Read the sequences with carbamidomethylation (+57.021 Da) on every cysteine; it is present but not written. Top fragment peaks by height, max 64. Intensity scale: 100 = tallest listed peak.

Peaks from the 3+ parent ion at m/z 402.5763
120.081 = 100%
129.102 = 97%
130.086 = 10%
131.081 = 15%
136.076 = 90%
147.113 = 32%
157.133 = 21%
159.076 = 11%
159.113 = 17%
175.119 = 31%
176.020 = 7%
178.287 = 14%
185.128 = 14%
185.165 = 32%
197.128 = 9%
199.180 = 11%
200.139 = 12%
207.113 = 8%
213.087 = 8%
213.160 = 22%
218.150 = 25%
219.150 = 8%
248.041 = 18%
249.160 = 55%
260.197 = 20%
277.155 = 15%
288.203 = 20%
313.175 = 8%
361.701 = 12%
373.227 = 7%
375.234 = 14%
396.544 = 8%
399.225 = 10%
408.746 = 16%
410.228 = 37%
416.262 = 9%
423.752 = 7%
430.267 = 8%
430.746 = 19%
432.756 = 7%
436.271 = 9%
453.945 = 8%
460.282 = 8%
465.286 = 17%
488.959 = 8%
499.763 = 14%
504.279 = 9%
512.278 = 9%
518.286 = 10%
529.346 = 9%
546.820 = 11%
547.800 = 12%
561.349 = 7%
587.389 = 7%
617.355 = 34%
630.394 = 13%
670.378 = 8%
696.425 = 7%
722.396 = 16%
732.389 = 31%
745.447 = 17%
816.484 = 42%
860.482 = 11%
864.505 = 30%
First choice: IYIAKVEELK (99%)
Theoretical neutral mass: 1204.7067 Da
Precursor mass error: +0.3 ppm
Explained intensity: 38%
Bonds covered: 8 of 9
Protein: Diazepam-binding inhibitor-like 5 (Dbil5, O09035)
Residues: 73-82
Protein's organism: Mus musculus
Neutral mass: 1204.707 Da
Order not shown by the fragments: none
Peak labels: y1-H2O = 129.102, y1-NH3 = 130.086, imm. Y = 136.076, y1 = 147.113, a2 = 249.160, y2 = 260.197, b2 = 277.155, y6^2 = 373.227, y7^2 = 408.746, y8^2 = 465.286, y4 = 518.286, y9^2 = 546.820, y5 = 617.355, y6 = 745.447, y7 = 816.484

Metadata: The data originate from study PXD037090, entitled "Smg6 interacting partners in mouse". This one is from Mus musculus. Conditions of this sample: material: chromatoid body from testis; genotype: control (Smg6 floxed, Ngn3-Cre negative); extract: DDX4 immunoprecipitation (chromatoid body isolation). Protease: trypsin. Spectra from LTQ Orbitrap Elite, fragmentation method HCD.